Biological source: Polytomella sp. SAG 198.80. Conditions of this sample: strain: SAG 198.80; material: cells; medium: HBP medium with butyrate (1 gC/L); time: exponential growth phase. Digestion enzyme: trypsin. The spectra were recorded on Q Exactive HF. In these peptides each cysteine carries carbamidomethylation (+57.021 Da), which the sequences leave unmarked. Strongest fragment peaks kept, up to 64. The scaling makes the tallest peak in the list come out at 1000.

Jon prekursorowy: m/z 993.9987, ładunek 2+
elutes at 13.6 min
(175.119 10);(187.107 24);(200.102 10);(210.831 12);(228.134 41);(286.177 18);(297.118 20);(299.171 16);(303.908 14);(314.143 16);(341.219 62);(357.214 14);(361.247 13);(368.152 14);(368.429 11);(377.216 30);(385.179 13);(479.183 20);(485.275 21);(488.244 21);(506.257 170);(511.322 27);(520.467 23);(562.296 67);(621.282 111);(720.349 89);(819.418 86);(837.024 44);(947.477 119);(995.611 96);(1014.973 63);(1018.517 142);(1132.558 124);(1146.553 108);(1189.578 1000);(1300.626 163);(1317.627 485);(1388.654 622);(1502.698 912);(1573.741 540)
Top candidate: SVVQANAQGNAQVVDETTR (prob. 99%)
PTMs: none
Elemental formula: C80H135N27O32
Monoisotopic mass: 1985.9766 Da
Mass error: +3.1 ppm
Backbone bonds with an ion: 16 of 18
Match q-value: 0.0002
Source protein: FAD-binding FR-type domain-containing protein (PPAR00522_LOCUS19663, A0A7S0VKP8)
Order not shown by the fragments: S1-V2
Peak assignments: y1 = 175.119, b2 = 187.107, internal QA = 200.102, internal VQ = 228.134, b3 = 286.177, internal VQA = 299.171, internal QAN = 314.143, y3 = 377.216, b5 = 485.275, y4-H2O = 488.244, y4 = 506.257, y5 = 621.282, y6 = 720.349, y7 = 819.418, y8 = 947.477, y9 = 1018.517, y10 = 1132.558, y11 = 1189.578, y12-NH3 = 1300.626, y12 = 1317.627, y13 = 1388.654, y14 = 1502.698, y15 = 1573.741